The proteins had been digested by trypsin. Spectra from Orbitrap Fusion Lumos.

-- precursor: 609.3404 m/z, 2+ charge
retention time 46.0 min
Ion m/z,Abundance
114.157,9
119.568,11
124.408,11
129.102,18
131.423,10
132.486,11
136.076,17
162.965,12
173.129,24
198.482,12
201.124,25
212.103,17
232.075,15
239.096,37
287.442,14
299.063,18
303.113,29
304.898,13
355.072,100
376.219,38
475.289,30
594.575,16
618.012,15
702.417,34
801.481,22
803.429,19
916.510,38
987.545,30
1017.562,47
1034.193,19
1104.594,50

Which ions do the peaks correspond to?
mz,ion
129.102,y1-H2O
173.129,a2
201.124,b2
376.219,y3
475.289,y4
702.417,y6
801.481,y7
916.510,y8
1017.562,y9
1104.594,y10

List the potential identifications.
ISTDVNLVTQK
Probability correct: 99%

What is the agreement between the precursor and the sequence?
The mass error is -0.1 ppm, as the calculated m/z is 609.3404.

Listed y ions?
y3, y4, y6, y7, y8, y9 and y10.

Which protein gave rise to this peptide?
DNA repair protein RAD5, putative (PBANKA_1356400, A0A509ASZ4), residues 1409 to 1419.